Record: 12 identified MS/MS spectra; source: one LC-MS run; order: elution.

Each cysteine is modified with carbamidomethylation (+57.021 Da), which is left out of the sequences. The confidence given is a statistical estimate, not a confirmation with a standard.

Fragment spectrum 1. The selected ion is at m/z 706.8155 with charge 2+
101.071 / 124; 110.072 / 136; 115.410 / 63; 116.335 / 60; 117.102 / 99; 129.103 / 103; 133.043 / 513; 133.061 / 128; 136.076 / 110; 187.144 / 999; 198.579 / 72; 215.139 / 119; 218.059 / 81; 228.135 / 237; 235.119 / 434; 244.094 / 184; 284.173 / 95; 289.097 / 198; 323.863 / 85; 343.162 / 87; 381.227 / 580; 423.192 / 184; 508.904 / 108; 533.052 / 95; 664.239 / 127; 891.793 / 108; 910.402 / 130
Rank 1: TLCGAMNEIM(ox)EK
Certainty: 0.85
Calculated monoisotopic mass: 1411.6146 Da; Bonds covered: 3 of 11
Assigned peaks: 129.103 = y1-18 | 133.043 = imm(C(cam)) | 187.144 = a2 | 215.139 = b2 | 289.097 = CGA internal | 423.192 = y3 | 910.402 = y7

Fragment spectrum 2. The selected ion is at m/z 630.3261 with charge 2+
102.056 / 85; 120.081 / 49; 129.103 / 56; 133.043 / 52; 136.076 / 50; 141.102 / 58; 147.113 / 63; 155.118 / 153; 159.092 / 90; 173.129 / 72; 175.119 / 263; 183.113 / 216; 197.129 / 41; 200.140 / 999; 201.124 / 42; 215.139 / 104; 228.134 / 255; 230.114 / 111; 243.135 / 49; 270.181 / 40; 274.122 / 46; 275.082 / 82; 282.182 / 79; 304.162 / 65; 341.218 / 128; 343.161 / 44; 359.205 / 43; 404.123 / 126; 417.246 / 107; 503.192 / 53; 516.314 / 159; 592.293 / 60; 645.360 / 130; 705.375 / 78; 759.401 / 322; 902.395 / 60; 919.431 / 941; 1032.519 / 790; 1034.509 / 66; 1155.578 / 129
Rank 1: NLLCNEVIER
Certainty: 0.99
Calculated monoisotopic mass: 1258.6340 Da; Bonds covered: 8 of 9
Assigned peaks: 102.056 = imm(E) | 133.043 = imm(C(cam)) | 175.119 = y1 | 200.140 = a2 | 215.139 = IE-28 internal | 228.134 = b2 | 243.135 = IE internal | 274.122 = LC internal | 275.082 = CN internal | 304.162 = y2 | 341.218 = b3 | 343.161 = NEV internal | 404.123 = CNE internal | 417.246 = y3 | 503.192 = CNEV internal | 516.314 = y4 | 645.360 = y5 | 759.401 = y6 | 919.431 = y7 | 1032.519 = y8

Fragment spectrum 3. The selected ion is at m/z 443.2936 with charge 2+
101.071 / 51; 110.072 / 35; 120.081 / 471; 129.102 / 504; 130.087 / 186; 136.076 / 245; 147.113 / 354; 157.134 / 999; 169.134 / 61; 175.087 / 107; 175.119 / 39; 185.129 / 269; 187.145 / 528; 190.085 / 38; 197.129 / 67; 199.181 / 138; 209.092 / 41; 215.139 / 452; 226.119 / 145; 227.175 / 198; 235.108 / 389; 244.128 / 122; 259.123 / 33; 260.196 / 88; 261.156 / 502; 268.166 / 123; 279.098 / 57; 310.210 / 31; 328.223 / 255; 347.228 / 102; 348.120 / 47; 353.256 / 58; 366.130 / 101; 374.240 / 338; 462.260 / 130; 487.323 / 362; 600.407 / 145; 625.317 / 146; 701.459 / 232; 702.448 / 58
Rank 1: ALTILLNK
Certainty: 0.99
Calculated monoisotopic mass: 884.5695 Da; Bonds covered: 6 of 7
Assigned peaks: 129.102 = y1-18 | 130.087 = y1-17 | 147.113 = y1 | 157.134 = a2 | 185.129 = b2 | 187.145 = LT-28 internal | 197.129 = LT-18 internal | 199.181 = IL-28 internal | 215.139 = LT internal | 227.175 = IL internal | 244.128 = y2-17 | 261.156 = y2 | 268.166 = b3-18 | 310.210 = LTI-18 internal | 328.223 = LTI internal | 374.240 = y3 | 487.323 = y4 | 600.407 = y5 | 701.459 = y6

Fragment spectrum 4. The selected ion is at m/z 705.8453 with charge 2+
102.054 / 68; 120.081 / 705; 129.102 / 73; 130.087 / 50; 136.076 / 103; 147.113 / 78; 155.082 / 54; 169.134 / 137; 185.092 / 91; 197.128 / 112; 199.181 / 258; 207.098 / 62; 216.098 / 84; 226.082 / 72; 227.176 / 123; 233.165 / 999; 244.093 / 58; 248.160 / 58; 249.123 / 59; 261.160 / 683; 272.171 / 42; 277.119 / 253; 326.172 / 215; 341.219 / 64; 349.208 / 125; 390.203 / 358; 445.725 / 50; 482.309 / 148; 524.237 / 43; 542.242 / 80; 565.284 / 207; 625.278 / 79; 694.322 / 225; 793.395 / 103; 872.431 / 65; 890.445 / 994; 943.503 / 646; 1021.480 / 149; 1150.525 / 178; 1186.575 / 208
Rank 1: IFEMPVESETTK
Certainty: 0.99
Calculated monoisotopic mass: 1409.6748 Da; Bonds covered: 9 of 11
Assigned peaks: 102.054 = imm(E) | 120.081 = imm(F) | 129.102 = y1-18 | 130.087 = y1-17 | 147.113 = y1 | 169.134 = PV-28 internal | 197.128 = PV internal | 233.165 = a2 | 248.160 = y2 | 249.123 = FE-28 internal | 261.160 = b2 | 277.119 = FE internal | 326.172 = PVE internal | 349.208 = y3 | 390.203 = b3 | 445.725 = y8^2+ | 542.242 = PVESE internal | 565.284 = y5 | 694.322 = y6 | 793.395 = y7 | 872.431 = y8-18 | 890.445 = y8 | 1021.480 = y9 | 1150.525 = y10

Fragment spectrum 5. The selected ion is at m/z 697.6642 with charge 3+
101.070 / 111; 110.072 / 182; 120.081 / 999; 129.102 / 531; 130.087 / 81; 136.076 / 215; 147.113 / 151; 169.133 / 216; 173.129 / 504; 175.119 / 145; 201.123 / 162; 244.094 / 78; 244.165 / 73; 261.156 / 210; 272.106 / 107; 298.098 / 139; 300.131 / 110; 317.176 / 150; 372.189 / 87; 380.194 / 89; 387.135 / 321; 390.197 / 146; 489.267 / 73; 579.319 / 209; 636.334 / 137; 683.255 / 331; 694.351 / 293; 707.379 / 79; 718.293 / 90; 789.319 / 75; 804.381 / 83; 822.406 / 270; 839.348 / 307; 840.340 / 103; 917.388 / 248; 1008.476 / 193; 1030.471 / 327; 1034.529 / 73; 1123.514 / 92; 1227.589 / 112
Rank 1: HCEAQGVGFAVNNAFVEGGK
Certainty: 0.99
Calculated monoisotopic mass: 2089.9640 Da; Bonds covered: 10 of 19
Assigned peaks: 101.070 = imm(Q) | 110.072 = imm(H) | 120.081 = imm(F) | 129.102 = y1-18 | 130.087 = y1-17 | 147.113 = y1 | 244.094 = EGG internal | 261.156 = y3 | 298.098 = b2 | 300.131 = NNA internal | 372.189 = y4-18 | 390.197 = y4 | 489.267 = y5 | 636.334 = y6 | 683.255 = b6 | 707.379 = y7 | 804.381 = y8-17 | 839.348 = b8 | 1034.529 = y10

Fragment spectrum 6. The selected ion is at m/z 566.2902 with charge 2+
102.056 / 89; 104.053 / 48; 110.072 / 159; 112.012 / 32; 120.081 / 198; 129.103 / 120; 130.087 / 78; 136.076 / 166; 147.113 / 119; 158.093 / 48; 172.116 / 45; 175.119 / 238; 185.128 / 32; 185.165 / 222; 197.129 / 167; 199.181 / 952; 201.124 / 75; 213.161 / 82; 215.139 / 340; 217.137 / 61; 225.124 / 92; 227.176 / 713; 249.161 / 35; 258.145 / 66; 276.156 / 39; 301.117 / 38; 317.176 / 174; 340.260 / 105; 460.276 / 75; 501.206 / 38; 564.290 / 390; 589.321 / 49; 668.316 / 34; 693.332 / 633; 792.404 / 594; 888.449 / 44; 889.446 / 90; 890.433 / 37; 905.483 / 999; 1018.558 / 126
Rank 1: ELGGWEALEK
Certainty: 0.90
Calculated monoisotopic mass: 1130.5608 Da; Bonds covered: 5 of 9
Assigned peaks: 102.056 = a1 | 129.103 = y1-18 | 130.087 = y1-17 | 147.113 = y1 | 215.139 = a2 | 225.124 = b2-18 | 258.145 = y2-18 | 276.156 = y2 | 460.276 = y4 | 589.321 = y5 | 889.446 = y8
Looks chimeric with: IILVEGNFAR (2+), giving 175.119 = y1 | 227.176 = b2 | 340.260 = b3 | 564.290 = y5 | 693.332 = y6 | 792.404 = y7 | 905.483 = y8

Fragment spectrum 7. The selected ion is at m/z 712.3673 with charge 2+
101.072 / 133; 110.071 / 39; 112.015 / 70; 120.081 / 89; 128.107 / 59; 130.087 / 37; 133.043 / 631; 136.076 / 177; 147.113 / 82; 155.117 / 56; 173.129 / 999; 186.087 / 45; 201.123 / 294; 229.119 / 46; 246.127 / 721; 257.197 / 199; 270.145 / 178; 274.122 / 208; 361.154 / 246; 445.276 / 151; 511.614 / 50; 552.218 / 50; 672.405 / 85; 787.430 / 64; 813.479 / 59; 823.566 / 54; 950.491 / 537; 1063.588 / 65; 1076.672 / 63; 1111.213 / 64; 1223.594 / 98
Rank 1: TVCIYDLNGQLK
Certainty: 0.99
Calculated monoisotopic mass: 1422.7177 Da; Bonds covered: 7 of 11
Assigned peaks: 101.072 = imm(Q) | 130.087 = y1-17 | 133.043 = imm(C(cam)) | 136.076 = imm(Y) | 147.113 = y1 | 173.129 = a2 | 186.087 = GQ internal | 201.123 = b2 | 229.119 = DL internal | 246.127 = CI-28 internal | 274.122 = CI internal | 361.154 = b3 | 445.276 = y4 | 672.405 = y6 | 787.430 = y7 | 950.491 = y8 | 1063.588 = y9 | 1223.594 = y10

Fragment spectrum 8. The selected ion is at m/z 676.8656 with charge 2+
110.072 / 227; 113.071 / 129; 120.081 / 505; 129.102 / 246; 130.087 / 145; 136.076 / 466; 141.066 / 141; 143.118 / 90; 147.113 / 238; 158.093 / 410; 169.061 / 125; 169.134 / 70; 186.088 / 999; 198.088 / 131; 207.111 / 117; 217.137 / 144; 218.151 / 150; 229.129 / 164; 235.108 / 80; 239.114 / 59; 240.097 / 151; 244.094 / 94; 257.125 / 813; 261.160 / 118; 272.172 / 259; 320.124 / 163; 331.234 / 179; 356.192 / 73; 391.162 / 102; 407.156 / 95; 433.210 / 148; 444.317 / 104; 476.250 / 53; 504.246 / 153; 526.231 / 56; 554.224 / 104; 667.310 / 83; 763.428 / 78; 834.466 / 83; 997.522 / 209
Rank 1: NAAVYAGDFIIAK
Certainty: 0.99
Calculated monoisotopic mass: 1351.7136 Da; Bonds covered: 9 of 12
Assigned peaks: 120.081 = imm(F) | 129.102 = y1-18 | 130.087 = y1-17 | 136.076 = imm(Y) | 147.113 = y1 | 158.093 = a2 | 169.061 = b2-17 | 186.088 = b2 | 207.111 = YA-28 internal | 218.151 = y2 | 229.129 = a3 | 235.108 = YA internal | 239.114 = b3-18 | 240.097 = b3-17 | 244.094 = AGD internal | 257.125 = b3 | 261.160 = FI internal | 320.124 = GDF internal | 331.234 = y3 | 356.192 = b4 | 391.162 = AGDF internal | 407.156 = YAGD internal | 433.210 = GDFI internal | 444.317 = y4 | 763.428 = y7 | 834.466 = y8 | 997.522 = y9

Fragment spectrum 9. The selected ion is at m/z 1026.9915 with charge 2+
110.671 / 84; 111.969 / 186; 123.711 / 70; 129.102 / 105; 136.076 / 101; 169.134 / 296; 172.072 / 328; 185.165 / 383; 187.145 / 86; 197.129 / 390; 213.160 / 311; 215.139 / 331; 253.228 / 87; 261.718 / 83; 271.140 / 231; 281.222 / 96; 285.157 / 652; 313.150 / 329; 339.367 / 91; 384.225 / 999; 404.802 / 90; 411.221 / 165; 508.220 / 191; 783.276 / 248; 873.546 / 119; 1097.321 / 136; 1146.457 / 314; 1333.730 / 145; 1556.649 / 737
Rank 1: VINGIPVVDYSLCDSCNK
Certainty: 0.90
Calculated monoisotopic mass: 2051.9656 Da; Bonds covered: 5 of 17
Assigned peaks: 129.102 = y1-18 | 136.076 = imm(Y) | 169.134 = PV-28 internal | 172.072 = NG internal | 185.165 = a2 | 197.129 = PV internal | 213.160 = b2 | 285.157 = ING internal | 384.225 = b4 | 508.220 = y4 | 783.276 = y6 | 1146.457 = y9

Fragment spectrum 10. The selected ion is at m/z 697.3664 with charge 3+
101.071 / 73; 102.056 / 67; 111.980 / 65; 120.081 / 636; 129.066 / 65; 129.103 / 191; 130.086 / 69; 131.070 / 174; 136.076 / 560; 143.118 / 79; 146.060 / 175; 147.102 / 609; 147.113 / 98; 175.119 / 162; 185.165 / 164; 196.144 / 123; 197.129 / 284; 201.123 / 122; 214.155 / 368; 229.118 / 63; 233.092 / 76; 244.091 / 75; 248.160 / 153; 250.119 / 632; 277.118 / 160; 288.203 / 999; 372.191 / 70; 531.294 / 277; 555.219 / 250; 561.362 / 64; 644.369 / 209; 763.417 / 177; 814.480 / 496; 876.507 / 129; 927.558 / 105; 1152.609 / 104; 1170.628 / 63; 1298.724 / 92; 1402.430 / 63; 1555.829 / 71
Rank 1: NYSGEQIKNEIGLLAGDIR
Certainty: 0.90
Calculated monoisotopic mass: 2089.0804 Da; Bonds covered: 8 of 18
Assigned peaks: 101.071 = imm(Q) | 102.056 = imm(E) | 129.066 = AG internal | 136.076 = imm(Y) | 175.119 = y1 | 201.123 = DI-28 internal | 229.118 = DI internal | 244.091 = NE internal | 250.119 = a2 | 288.203 = y2 | 531.294 = y5 | 644.369 = y6 | 814.480 = y8 | 927.558 = y9 | 1170.628 = y11 | 1298.724 = y12

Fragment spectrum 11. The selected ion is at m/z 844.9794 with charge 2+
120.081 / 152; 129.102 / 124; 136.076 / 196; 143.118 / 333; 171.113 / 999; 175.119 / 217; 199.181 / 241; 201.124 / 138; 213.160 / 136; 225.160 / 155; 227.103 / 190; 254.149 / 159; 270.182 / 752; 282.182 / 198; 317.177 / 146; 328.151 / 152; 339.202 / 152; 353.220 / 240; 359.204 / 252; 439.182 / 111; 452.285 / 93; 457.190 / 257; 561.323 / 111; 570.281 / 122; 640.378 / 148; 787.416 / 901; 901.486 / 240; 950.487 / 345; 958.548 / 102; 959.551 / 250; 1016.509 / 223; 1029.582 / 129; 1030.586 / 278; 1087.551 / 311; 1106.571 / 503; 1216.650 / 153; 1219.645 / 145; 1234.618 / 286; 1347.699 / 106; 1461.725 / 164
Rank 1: AVVLSLGVYPETELAK
Certainty: 0.90
Calculated monoisotopic mass: 1687.9396 Da; Bonds covered: 7 of 15
Assigned peaks: 129.102 = y1-18 | 136.076 = imm(Y) | 143.118 = a2 | 171.113 = b2 | 201.124 = y2-17 | 213.160 = VL internal | 227.103 = PE internal | 270.182 = b3 | 328.151 = PET internal | 452.285 = b5-18 | 457.190 = PETE internal | 561.323 = y5 | 570.281 = PETEL internal | 787.416 = y7 | 950.487 = y8 | 1106.571 = y10 | 1219.645 = y11

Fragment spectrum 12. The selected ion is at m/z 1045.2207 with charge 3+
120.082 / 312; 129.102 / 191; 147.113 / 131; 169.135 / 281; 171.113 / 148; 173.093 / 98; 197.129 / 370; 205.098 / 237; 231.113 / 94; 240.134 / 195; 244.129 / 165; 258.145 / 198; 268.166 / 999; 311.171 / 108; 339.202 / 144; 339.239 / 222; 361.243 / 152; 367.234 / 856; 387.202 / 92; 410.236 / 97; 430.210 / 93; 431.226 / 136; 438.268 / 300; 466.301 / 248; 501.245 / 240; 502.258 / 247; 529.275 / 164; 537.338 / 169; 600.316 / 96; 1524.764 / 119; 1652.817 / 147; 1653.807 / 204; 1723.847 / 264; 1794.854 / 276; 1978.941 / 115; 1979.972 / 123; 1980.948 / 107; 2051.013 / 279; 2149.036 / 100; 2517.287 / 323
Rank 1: FGVTAAAPVAVVAGGAAAGAAEEEKTEFTVTLK
Certainty: 0.90
Calculated monoisotopic mass: 3132.6343 Da; Bonds covered: 8 of 32
Assigned peaks: 120.082 = imm(F) | 129.102 = y1-18 | 147.113 = y1 | 205.098 = b2 | 240.134 = AAP internal | 244.129 = TAA internal | 311.171 = AAAP internal | 339.202 = AAPV internal | 361.243 = y3 | 387.202 = b4-18 | 410.236 = y7-18^2+ | 466.301 = PVAVV internal | 529.275 = b6-18 | 537.338 = PVAVVA internal | 600.316 = b7-18 | 1524.764 = y13 | 1652.817 = y15 | 1653.807 = y15 isotope | 1723.847 = y16 | 1979.972 = y20 | 2051.013 = y21

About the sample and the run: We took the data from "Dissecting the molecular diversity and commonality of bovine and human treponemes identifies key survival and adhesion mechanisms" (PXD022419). The sample: organism: Treponema pedis; material: cell pellet. Protein digestion was performed with trypsin. The experiment used Q Exactive as its mass spectrometer.